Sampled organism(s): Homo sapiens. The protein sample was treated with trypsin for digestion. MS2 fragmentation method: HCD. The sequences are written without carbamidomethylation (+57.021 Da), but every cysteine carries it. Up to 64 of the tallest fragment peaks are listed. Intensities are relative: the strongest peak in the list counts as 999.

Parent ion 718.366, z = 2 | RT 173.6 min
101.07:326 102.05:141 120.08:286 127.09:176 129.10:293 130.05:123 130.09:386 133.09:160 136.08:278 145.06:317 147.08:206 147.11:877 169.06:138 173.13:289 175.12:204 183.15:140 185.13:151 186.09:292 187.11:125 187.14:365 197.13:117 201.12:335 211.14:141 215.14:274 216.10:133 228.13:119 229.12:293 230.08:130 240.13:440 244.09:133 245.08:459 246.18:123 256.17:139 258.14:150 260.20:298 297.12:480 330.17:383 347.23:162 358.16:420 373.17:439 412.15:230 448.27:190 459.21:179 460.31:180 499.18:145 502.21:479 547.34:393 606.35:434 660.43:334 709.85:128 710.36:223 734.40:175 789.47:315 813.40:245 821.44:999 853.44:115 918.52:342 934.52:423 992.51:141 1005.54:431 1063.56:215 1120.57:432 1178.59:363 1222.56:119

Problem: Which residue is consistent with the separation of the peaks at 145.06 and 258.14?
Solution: The gap amounts to 113.08; the matching residue is leucine or isoleucine (L/I) at residue mass 113.08.

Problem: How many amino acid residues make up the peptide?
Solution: 13 residues in total.

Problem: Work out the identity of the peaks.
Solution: 147.11: y1 +K, 246.18: y2 +V, 347.23: y3 +T, 448.27: y4 +T, 606.35: y6 +GT, 734.40: y7 +Q, 821.44: y8 +S, 934.52: y9 +L, 1063.56: y10 +E, 1178.59: y11 +D, 145.06: b1 +[+43.0058]-T, 258.14: b2 +L, 373.17: b3 +D, 502.21: b4 +E, 129.10: y1-H2O, 130.09: y1-NH3, 240.13: b2-H2O, 709.85: prec-NH3²⁺, 330.17: ELS internal, 358.16: LDE internal, 101.07: Q immonium, 102.05: E immonium

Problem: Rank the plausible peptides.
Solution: [+43.0058]-TLDELSQGTTTVK, firm, 99%

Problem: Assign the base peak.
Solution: The annotation at m/z 821.44 is y8, which stands for the last 8 residues (SQGTTTVK), charge 1+.